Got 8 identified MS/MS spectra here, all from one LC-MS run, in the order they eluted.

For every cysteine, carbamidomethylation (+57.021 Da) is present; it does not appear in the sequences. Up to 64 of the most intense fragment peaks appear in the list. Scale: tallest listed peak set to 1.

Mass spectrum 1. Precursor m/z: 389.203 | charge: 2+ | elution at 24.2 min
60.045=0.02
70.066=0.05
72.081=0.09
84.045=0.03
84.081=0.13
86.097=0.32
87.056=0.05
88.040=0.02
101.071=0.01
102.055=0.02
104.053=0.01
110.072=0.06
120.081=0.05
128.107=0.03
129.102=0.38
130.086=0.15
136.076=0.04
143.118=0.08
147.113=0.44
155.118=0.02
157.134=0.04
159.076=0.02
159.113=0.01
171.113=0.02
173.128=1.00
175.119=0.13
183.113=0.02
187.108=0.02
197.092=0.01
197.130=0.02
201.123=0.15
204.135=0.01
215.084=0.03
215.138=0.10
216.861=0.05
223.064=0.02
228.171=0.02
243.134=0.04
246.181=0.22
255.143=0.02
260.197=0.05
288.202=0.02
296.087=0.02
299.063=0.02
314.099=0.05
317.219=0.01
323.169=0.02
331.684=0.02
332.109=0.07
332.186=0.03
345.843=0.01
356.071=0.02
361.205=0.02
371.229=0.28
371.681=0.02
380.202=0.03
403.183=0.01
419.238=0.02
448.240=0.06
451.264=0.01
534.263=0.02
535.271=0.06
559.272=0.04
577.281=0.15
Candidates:
#1 SLESDVK (0.99)
Elemental formula: C32H56N8O14; Source protein: Annexin A13 (Anxa13, Q99JG3); Residues: 136-142; Observed mass: 776.391 Da; Stretches of unproven order: S1-L2
Fragment assignments: y1+ = 147.11 | y2+ = 246.18 | y3+ = 361.21 | y4+ = 448.24 | y5+ = 577.28 | b2+ = 201.12 | y1-H2O+ = 129.10 | y1-NH3+ = 130.09 | y2-H2O+ = 228.17 | y5-H2O+ = 559.27 | b2-H2O+ = 183.11 | a1+ = 60.05 | a2+ = 173.13 | prec-H2O++ = 380.20 | LE-CO internal = 215.14 | LE internal = 243.13 | ESD-H2O internal = 314.10 | ESD internal = 332.11 | imm. V = 72.08 | imm. E-H2O = 84.05 | imm. K-NH3 = 84.08 | imm. L/I = 86.10 | imm. D = 88.04 | imm. E = 102.06

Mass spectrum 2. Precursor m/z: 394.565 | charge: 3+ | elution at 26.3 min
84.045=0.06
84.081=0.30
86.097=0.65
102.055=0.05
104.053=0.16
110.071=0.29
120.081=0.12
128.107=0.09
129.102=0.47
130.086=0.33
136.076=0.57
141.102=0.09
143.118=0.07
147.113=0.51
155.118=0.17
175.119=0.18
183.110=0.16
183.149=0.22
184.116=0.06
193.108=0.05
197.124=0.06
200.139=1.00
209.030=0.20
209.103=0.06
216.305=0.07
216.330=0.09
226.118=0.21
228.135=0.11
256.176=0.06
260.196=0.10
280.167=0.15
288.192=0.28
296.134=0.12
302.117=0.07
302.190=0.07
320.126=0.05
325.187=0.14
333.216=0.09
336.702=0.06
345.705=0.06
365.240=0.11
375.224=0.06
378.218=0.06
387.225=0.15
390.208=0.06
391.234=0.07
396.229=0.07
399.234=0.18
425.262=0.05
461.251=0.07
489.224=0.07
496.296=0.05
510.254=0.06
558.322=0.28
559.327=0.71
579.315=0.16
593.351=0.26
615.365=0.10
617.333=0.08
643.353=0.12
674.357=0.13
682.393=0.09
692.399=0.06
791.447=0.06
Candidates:
#1 RVHPISTMIK (0.99)
Elemental formula: C52H92N16O13S; Source protein: L-lactate dehydrogenase A chain (Ldha, P06151); Residues: 269-278; Observed mass: 1180.673 Da; Stretches of unproven order: R1-V2
Fragment assignments: y1+ = 147.11 | y2+ = 260.20 | y3+ = 391.23 | y5+ = 579.32 | y6+ = 692.40 | b2+ = 256.18 | b3++ = 197.12 | b5++ = 302.19 | b6++ = 345.71 | b7+ = 791.45 | b7++ = 396.23 | y1-H2O+ = 129.10 | y1-NH3+ = 130.09 | b3-H2O+ = 375.22 | b6-H2O++ = 336.70 | b7-H2O++ = 387.23 | a3+ = 365.24 | STM-H2O internal = 302.12 | STM internal = 320.13 | imm. K-NH3 = 84.08 | imm. L/I = 86.10 | imm. M = 104.05 | imm. H = 110.07

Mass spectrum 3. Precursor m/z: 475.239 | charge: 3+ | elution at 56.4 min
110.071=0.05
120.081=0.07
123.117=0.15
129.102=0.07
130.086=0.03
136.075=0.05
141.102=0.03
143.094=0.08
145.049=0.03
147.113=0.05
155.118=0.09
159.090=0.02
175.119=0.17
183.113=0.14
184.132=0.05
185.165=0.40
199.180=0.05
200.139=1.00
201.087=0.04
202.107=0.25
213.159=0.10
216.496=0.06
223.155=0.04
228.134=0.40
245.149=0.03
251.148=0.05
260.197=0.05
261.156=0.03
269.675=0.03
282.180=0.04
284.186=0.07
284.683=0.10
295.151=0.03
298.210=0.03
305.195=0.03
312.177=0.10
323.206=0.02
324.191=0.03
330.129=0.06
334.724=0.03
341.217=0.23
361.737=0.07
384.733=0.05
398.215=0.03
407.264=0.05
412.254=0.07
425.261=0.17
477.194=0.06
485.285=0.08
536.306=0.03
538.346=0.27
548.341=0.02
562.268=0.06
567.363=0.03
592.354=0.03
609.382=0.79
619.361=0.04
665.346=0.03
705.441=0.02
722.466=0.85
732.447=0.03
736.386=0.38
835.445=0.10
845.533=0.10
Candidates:
#1 HIFYSTIDWNK (0.90)
Elemental formula: C68H94N16O18; Source protein: Ribosomal protein S6 kinase alpha-1 (Rps6ka1, P18653); Residues: 307-317; Observed mass: 1422.695 Da; Stretches of unproven order: H1-I2, Y4-I7, D8-W9
Fragment assignments: y1+ = 147.11 | y2+ = 261.16 | y4+ = 562.27 | b2+ = 251.15 | b3+ = 398.22 | y1-H2O+ = 129.10 | y1-NH3+ = 130.09 | a2+ = 223.16 | imm. H = 110.07 | imm. F = 120.08 | imm. Y = 136.08 | imm. W = 159.09
Probably co-isolated: IVAEEFLK (2+), giving b2+ = 213.16 | y2+ = 260.20 | y3+ = 407.26 | y4+ = 536.31 | y5+ = 665.35 | y6+ = 736.39

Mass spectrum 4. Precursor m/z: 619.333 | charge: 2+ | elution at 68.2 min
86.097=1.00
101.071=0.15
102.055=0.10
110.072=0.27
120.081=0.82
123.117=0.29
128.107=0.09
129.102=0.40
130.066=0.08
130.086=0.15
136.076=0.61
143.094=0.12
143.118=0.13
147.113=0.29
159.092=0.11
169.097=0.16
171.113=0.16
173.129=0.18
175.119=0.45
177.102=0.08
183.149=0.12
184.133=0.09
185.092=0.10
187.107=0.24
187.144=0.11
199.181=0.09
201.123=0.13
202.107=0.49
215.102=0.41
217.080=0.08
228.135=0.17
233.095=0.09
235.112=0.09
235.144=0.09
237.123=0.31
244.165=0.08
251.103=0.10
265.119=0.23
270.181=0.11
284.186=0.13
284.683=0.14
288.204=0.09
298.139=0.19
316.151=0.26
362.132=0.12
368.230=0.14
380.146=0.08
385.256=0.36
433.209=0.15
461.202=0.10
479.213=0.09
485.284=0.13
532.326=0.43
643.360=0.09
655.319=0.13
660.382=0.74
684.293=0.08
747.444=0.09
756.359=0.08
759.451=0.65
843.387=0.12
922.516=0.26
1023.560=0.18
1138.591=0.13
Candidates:
#1 VDTYVQFPLR (0.99)
Elemental formula: C58H88N14O16; Source protein: Ubiquitin carboxyl-terminal hydrolase 3 (Usp3, Q91W36); Residues: 424-433; Observed mass: 1236.651 Da; Stretches of unproven order: none
Fragment assignments: y1+ = 175.12 | y2+ = 288.20 | y3+ = 385.26 | y4+ = 532.33 | y5+ = 660.38 | y6+ = 759.45 | y7+ = 922.52 | y8+ = 1023.56 | y9+ = 1138.59 | b2+ = 215.10 | b3+ = 316.15 | b4+ = 479.21 | y3-NH3+ = 368.23 | y5-NH3+ = 643.36 | b3-H2O+ = 298.14 | b4-H2O+ = 461.20 | a2+ = 187.11 | DT internal = 217.08 | VQ internal = 228.14 | TY-CO internal = 237.12 | TY internal = 265.12 | DTY internal = 380.15 | imm. L/I = 86.10 | imm. Q = 101.07 | imm. F = 120.08 | imm. Y = 136.08

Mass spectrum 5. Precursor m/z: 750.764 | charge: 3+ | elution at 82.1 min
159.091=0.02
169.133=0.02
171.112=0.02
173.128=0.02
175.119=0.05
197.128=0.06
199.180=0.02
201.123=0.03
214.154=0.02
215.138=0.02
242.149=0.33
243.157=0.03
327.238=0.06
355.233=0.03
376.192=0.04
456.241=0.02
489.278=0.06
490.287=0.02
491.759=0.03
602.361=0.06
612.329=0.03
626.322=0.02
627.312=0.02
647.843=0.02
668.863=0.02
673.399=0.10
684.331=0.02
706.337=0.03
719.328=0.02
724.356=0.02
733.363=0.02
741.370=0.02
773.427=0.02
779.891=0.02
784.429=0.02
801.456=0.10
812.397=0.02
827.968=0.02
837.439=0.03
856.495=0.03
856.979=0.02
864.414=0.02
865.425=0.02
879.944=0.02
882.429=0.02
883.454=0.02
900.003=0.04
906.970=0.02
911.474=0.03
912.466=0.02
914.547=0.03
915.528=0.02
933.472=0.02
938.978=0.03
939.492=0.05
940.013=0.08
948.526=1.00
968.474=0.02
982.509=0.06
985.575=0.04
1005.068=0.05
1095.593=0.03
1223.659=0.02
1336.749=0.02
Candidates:
#1 AGLLPSGPRPGYVAIQALLSNR (0.99)
Elemental formula: C101H168N30O28; Source protein: NADPH:adrenodoxin oxidoreductase, mitochondrial (Fdxr, Q61578); Residues: 430-451; Observed mass: 2249.270 Da; Stretches of unproven order: A1-L3, S6-G7, P8-V13, S20-N21
Fragment assignments: y1+ = 175.12 | y3+ = 376.19 | y4+ = 489.28 | y5+ = 602.36 | y6+ = 673.40 | y7+ = 801.46 | y8+ = 914.55 | y9+ = 985.58 | y15++ = 827.97 | y17++ = 900.00 | y18++ = 948.53 | y19++ = 1005.07 | b3+ = 242.15 | b4+ = 355.23 | b14+ = 1336.75 | y7-NH3+ = 784.43 | y18-NH3++ = 940.01 | a3+ = 214.15 | a4+ = 327.24 | GL internal = 171.11 | LS-CO internal = 173.13 | LS internal = 201.12

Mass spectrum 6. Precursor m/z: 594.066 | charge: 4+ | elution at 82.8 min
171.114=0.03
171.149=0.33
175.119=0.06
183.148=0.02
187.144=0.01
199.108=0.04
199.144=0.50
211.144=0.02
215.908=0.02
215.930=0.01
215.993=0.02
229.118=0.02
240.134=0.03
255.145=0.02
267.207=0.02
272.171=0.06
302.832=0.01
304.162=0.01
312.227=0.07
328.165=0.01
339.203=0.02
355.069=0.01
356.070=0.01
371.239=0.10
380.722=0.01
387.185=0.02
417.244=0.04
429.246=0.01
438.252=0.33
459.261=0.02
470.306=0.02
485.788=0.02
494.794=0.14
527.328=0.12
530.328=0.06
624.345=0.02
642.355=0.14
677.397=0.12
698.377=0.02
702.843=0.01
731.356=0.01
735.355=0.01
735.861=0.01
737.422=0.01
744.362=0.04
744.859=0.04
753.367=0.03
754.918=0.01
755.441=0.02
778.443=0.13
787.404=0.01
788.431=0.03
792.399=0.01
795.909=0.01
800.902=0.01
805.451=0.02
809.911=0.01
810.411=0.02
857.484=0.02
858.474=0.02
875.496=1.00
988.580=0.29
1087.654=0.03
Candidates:
#1 EKEYLQTLHFDTLLDGVVPR (0.99)
Elemental formula: C108H169N27O33; Observed mass: 2372.235 Da; Stretches of unproven order: E1-E3, Y4-D11
Fragment assignments: y1+ = 175.12 | y2+ = 272.17 | y3+ = 371.24 | y4+ = 470.31 | y5+ = 527.33 | y6+ = 642.36 | y7+ = 755.44 | b3+ = 387.19 | b11++ = 702.84 | b12++ = 753.37 | b13++ = 809.91 | y2-NH3+ = 255.15 | y6-H2O+ = 624.35 | y7-H2O+ = 737.42 | b2-H2O+ = 240.13 | b12-H2O++ = 744.36 | b12-NH3++ = 744.86 | b13-H2O++ = 800.90 | b13++ iso1 = 810.41

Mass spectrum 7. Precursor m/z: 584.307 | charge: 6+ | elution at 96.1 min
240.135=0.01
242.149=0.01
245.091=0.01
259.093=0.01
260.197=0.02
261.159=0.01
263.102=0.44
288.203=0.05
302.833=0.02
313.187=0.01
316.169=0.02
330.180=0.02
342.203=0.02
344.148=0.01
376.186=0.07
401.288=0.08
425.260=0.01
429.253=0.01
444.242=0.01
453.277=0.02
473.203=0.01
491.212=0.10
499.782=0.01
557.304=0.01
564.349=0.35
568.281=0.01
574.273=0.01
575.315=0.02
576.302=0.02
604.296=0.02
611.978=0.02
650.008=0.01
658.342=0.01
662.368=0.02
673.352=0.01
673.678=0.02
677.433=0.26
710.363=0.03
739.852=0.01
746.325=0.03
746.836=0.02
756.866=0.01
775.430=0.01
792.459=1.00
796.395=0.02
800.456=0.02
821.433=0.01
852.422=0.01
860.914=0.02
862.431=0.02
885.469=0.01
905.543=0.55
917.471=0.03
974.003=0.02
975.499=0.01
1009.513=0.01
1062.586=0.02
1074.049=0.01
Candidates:
#1 MALIQLGSVEEAIQALIELHNHDLGENHHLR (0.90)
Elemental formula: C152H246N46O47S; Source protein: Polypyrimidine tract-binding protein 3 (Ptbp3, Q8BHD7); Residues: 485-515; Observed mass: 3499.798 Da; Stretches of unproven order: M1-L3, L6-Q14, H20-D23, G25-H28, L30-R31
Fragment assignments: y2+ = 288.20 | y3+ = 425.26 | y7+ = 862.43 | y8+ = 975.50 | y12++ = 739.85 | y13++ = 796.40 | y14++ = 860.91 | y14+++ = 574.27 | y15++ = 917.47 | y15+++ = 611.98 | y16++ = 974.00 | y17++ = 1009.51 | y17+++ = 673.35 | b3+ = 316.17 | b4+ = 429.25 | b5+ = 557.30
Probably co-isolated: DFIDIYLLR (2+), giving b2+ = 263.10 | b3+ = 376.19 | y3+ = 401.29 | b4+ = 491.21 | y4+ = 564.35 | b5+ = 604.30 | y5+ = 677.43 | y6+ = 792.46 | y7+ = 905.54

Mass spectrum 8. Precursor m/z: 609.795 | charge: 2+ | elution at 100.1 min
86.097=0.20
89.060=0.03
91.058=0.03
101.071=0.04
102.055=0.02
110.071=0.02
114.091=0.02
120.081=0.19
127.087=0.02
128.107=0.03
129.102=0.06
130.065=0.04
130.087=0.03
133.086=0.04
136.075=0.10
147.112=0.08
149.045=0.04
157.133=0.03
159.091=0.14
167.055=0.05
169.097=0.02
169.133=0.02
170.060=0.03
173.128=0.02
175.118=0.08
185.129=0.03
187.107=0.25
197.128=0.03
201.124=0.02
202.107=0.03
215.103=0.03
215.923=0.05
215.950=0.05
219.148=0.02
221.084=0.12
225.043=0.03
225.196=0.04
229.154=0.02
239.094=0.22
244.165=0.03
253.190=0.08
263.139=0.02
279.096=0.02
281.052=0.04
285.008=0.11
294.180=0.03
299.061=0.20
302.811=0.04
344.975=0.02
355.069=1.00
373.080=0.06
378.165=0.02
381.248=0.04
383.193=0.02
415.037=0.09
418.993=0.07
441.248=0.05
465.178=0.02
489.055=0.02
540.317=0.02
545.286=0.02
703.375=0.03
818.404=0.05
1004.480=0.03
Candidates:
#1 DVWDYVFFK (0.99)
Elemental formula: C62H79N11O15; Source protein: Leucine--tRNA ligase, cytoplasmic (Lars1, Q8BMJ2); Residues: 635-643; Observed mass: 1217.575 Da; Stretches of unproven order: D1-V2
Fragment assignments: y1+ = 147.11 | y2+ = 294.18 | y3+ = 441.25 | y4+ = 540.32 | y5+ = 703.38 | y6+ = 818.40 | y7+ = 1004.48 | b2+ = 215.10 | y1-H2O+ = 129.10 | y1-NH3+ = 130.09 | a2+ = 187.11 | DYV internal = 378.17 | WDY internal = 465.18 | imm. F = 120.08 | imm. Y = 136.08 | imm. W = 159.09

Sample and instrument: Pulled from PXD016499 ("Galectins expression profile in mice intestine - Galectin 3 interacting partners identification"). Sample from Mus musculus. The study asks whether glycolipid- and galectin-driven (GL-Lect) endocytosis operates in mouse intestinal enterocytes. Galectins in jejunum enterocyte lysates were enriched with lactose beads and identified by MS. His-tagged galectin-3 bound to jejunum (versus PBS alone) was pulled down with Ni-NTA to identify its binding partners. Recorded for this sample: strain: C57BL/6; material: jejunum enterocytes. Proteolysis: trypsin. Dissociation method: HCD.